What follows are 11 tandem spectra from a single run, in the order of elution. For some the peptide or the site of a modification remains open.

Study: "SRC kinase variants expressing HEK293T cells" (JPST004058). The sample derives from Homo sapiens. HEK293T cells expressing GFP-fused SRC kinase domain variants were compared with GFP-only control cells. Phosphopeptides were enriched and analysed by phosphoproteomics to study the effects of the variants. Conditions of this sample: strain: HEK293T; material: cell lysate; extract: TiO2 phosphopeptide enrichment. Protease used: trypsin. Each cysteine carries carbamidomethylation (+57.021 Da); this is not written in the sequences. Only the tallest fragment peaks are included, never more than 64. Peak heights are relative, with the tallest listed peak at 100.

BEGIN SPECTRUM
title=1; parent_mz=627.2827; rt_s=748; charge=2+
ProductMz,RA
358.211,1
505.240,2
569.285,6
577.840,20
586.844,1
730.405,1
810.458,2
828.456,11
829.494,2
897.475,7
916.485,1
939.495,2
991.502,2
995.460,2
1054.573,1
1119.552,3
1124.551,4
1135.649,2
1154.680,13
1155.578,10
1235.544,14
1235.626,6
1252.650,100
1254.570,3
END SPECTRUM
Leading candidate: ES[+79.9663]ESGGLRPNK - 80%; or ESES[+79.9663]GGLRPNK - 5%
These differ only in where the modification sits.
Protein's organism: Homo sapiens
Peaks accounted for (first sequence): [(828.456, "y8"), (939.495, "y9-H2O"), (810.458, "y8-H2O"), (505.240, "b10-H3PO4++"), (358.211, "y3")]

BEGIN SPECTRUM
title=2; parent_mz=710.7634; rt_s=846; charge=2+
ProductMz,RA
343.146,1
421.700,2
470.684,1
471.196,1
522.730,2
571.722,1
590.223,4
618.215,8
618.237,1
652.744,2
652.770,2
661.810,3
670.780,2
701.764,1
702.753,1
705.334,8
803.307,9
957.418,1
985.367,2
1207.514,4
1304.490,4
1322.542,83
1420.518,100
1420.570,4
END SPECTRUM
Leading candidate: DYSDHPSGGS[+79.9663]YR - 55%; or DYSDHPS[+79.9663]GGSYR - 45%
These differ only in where the modification sits.
Peaks accounted for (first sequence): [(1420.518, "parent"), (803.307, "y7"), (705.334, "y7-H3PO4"), (618.215, "b5"), (1207.514, "y11-H3PO4"), (590.223, "a5"), (985.367, "b10-H3PO4"), (522.730, "y10-H3PO4++"), (421.700, "y8-H3PO4++"), (701.764, "parent-H2O++"), (571.722, "y10++"), (957.418, "y9-H3PO4"), (470.684, "y8++")]

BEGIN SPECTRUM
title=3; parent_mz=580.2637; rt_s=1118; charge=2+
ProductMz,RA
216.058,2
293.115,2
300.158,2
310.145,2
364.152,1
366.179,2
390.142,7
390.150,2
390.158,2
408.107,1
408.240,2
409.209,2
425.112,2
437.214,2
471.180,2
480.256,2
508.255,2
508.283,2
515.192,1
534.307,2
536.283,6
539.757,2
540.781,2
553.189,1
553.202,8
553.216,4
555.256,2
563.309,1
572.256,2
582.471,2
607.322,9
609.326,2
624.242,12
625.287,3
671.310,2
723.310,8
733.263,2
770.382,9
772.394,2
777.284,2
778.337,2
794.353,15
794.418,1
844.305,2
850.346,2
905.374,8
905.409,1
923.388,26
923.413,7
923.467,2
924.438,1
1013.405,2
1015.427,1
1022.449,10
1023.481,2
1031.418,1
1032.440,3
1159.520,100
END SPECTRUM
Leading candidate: HVEAVAYY[+79.9663]K - 98%
PTMs: phosphorylation on Y8
Molecular formula: C51H75N12O17P
Precursor error: +1.5 ppm
Protein's organism: Homo sapiens
Residues the ladder does not order: none
Peaks accounted for: [(1159.520, "parent"), (923.388, "y7"), (794.353, "y6"), (624.242, "y4"), (1022.449, "y8"), (607.322, "b6"), (770.382, "b7"), (553.202, "y3"), (723.310, "y5"), (905.374, "y7-H2O"), (390.142, "y2"), (536.283, "b5"), (366.179, "b3"), (1013.405, "b8"), (437.214, "b4")]

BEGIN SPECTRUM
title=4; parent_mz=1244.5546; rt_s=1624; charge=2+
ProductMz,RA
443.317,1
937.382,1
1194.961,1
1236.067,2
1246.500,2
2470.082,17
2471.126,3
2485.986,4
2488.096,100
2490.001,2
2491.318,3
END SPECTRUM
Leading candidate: EEETKTSNGDLSDSTVS[+79.9663]ADPVVK - 15%; or EEETKTSNGDLSDS[+79.9663]TVSADPVVK - 10%; or EEETKTSNGDLS[+79.9663]DSTVSADPVVK - 10%; or EEETKTS[+79.9663]NGDLSDSTVSADPVVK - 10%
These differ only in where the modification sits.
Peaks accounted for (first sequence): [(2488.096, "parent")]

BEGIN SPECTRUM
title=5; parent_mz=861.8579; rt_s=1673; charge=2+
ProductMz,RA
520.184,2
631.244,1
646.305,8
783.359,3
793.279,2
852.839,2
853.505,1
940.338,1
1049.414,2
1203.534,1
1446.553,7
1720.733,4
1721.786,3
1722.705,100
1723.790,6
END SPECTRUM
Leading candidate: YIY[+79.9663]DSAFHPDTGEK - 90%
PTMs: phosphorylation on Y3
Molecular formula: C75H104N17O28P
Precursor error: +2.2 ppm
Protein's organism: Homo sapiens
Residues the ladder does not order: Y1-I2, D4-A6, P9-K14
Peaks accounted for: [(1722.705, "parent"), (646.305, "y6"), (1446.553, "y12"), (783.359, "y7"), (852.839, "parent-H2O++"), (793.279, "b6"), (520.184, "b3"), (940.338, "b7"), (1203.534, "y11")]

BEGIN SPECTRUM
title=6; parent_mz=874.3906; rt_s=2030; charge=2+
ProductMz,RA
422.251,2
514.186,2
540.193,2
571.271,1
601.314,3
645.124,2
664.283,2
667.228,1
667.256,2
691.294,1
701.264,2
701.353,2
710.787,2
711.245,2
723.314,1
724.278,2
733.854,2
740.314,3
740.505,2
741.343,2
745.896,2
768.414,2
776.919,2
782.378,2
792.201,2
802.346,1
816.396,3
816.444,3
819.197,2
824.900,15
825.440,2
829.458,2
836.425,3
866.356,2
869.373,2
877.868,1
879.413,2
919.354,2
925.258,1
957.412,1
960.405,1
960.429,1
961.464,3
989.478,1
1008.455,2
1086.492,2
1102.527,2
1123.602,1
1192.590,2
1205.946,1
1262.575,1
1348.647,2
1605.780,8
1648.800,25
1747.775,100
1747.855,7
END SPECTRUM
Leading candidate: RITS[+79.9663]PLMEPSS[+79.9663]IEK - 30%; or RITS[+79.9663]PLMEPS[+79.9663]SIEK - 20%; or RIT[+79.9663]SPLMEPSS[+79.9663]IEK - 5%
These differ only in where the modification sits.
Peaks accounted for (first sequence): [(1747.775, "parent"), (740.314, "y6"), (1008.455, "b8"), (879.413, "b7"), (869.373, "y7")]

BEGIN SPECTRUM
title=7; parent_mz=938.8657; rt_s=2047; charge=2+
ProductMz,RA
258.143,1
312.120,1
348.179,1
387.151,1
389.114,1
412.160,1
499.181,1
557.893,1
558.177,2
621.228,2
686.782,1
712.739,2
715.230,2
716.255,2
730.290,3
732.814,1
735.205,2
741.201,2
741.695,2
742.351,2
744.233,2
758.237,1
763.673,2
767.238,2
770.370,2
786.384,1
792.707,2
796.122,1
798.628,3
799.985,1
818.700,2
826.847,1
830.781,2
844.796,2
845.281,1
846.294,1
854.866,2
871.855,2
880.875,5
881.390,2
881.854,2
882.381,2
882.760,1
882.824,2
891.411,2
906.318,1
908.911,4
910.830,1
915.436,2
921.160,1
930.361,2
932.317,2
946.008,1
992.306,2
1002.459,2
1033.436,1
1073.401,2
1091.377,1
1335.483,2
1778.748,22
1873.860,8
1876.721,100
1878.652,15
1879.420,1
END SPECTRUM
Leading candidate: IPDSEMLMDEGTS[+79.9663]DEK - 80%; or IPDSEMLMDEGT[+79.9663]SDEK - 10%
These differ only in where the modification sits.
Protein's organism: Homo sapiens
Peaks accounted for (first sequence): [(1876.721, "parent"), (558.177, "y4"), (1335.483, "y11"), (930.361, "parent-NH3++"), (716.255, "y6"), (258.143, "y2-H2O"), (845.281, "y7"), (786.384, "b7"), (1091.377, "y9")]

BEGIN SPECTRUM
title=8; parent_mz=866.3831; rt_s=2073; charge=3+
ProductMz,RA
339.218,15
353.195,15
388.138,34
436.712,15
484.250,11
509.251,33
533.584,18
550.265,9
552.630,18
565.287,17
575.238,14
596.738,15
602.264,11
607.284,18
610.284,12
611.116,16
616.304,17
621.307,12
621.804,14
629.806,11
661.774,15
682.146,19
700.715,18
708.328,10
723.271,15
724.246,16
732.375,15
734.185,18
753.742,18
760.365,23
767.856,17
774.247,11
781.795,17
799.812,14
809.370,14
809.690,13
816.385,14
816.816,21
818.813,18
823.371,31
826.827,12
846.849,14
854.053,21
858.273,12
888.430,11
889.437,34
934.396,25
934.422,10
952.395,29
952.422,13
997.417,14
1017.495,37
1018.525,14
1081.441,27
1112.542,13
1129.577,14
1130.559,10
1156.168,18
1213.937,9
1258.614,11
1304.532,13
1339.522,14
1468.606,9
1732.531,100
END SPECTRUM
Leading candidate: [-17.0265]-QLAHQAQQQLEEEEEDTPVS[+79.9663]PK - 85%
PTMs: cyclisation to pyroglutamate on the N-terminus and phosphorylation on S20
Molecular formula: C106H166N29O45P
Precursor error: -2.1 ppm
Protein's organism: Homo sapiens
Residues the ladder does not order: Q1-Q7, Q9-L10, P18-K22
Peaks accounted for: [(823.371, "y7"), (952.395, "y8"), (1081.441, "y9"), (934.396, "y8-H2O"), (760.365, "b7"), (607.284, "y5"), (565.287, "b10++"), (732.375, "a7"), (596.738, "y10-H2O++"), (621.804, "b11-NH3++ 13C"), (1339.522, "y11"), (846.849, "y14-NH3++"), (1129.577, "b10"), (1112.542, "b10-NH3"), (621.307, "b11-NH3++"), (1258.614, "b11"), (629.806, "b11++"), (888.430, "b8"), (708.328, "y6"), (934.422, "y16-H3PO4++")]

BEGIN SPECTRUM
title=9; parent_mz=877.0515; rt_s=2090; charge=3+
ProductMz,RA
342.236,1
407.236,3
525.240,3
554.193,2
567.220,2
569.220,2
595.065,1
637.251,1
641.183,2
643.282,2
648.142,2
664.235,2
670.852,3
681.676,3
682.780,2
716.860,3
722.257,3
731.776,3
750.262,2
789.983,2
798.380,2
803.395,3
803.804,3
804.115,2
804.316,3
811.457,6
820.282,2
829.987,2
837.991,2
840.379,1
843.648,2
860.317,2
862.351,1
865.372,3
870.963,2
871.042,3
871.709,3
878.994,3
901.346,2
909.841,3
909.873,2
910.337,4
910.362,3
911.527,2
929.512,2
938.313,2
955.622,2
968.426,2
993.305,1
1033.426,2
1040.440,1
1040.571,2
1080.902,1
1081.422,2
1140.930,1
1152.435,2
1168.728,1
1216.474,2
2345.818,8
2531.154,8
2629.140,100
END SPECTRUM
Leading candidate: KVS[+79.9663]GDSS[+79.9663]HTETTAEEVPEDPLLK - 15%; or KVS[+79.9663]GDS[+79.9663]SHTETTAEEVPEDPLLK - 15%; or KVS[+79.9663]GDSSHTET[+79.9663]TAEEVPEDPLLK - 5%; or KVS[+79.9663]GDSSHT[+79.9663]ETTAEEVPEDPLLK - 5%
These differ only in where the modification sits.
Peaks accounted for (first sequence): [(2629.140, "parent"), (811.457, "y7"), (910.337, "b16++ 13C"), (909.841, "b16++"), (871.042, "parent-H2O+++"), (670.852, "y12++"), (722.257, "b13-H2O++"), (860.317, "b15++"), (901.346, "b16-NH3++"), (567.220, "b5")]

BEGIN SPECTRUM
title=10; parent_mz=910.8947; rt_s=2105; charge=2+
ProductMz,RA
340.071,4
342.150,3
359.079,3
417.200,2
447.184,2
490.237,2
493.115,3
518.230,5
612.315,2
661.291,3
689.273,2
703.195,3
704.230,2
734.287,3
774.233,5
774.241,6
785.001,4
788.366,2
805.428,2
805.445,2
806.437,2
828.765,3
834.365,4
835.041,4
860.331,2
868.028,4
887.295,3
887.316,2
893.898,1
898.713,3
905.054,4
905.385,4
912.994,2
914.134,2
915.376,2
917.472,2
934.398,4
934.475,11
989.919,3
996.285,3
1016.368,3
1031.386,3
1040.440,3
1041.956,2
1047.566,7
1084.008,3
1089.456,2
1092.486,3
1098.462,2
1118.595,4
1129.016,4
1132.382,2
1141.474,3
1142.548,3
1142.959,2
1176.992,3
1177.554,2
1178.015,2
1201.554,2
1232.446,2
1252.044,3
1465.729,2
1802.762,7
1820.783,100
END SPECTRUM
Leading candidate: NY[+79.9663]TDEAIETDDLTIK - 85%
PTMs: phosphorylation on Y2
Molecular formula: C74H118N17O34P
Precursor error: -0.9 ppm
Protein's organism: Homo sapiens
Residues the ladder does not order: N1-E5, T9-D10, D11-K15
Peaks accounted for: [(1820.783, "parent"), (934.475, "y8"), (1047.566, "y9"), (774.233, "b6"), (340.071, "b2-H2O"), (1118.595, "y10"), (703.195, "b5"), (1016.368, "b8"), (887.316, "b7"), (1232.446, "b10"), (805.428, "y7")]

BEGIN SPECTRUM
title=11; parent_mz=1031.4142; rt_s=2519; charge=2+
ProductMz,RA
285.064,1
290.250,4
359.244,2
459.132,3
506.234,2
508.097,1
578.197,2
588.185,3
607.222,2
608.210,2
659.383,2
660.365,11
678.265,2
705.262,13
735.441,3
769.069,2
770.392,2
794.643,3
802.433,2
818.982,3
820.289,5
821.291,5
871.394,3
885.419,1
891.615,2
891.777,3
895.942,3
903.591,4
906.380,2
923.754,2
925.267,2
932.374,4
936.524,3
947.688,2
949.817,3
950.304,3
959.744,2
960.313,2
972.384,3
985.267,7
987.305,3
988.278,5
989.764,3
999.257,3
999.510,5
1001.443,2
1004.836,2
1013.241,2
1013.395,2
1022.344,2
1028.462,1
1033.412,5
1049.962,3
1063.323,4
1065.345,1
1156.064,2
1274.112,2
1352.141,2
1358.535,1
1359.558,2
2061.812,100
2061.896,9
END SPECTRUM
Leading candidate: SGY[+79.9663]AFVDY[+79.9663]PDQNWAIR - 90%
PTMs: phosphorylation on Y3 and phosphorylation on Y8
Molecular formula: C88H122N22O32P2
Precursor error: +3.3 ppm
Protein's organism: Homo sapiens
Residues the ladder does not order: S1-A4, F5-V6, P9-W13, A14-R16
Peaks accounted for: [(2061.812, "parent"), (705.262, "b6"), (999.510, "y8"), (820.289, "b7"), (1063.323, "b8"), (588.185, "b5-H2O"), (459.132, "b4"), (359.244, "y3"), (770.392, "y6-NH3"), (885.419, "y7-NH3")]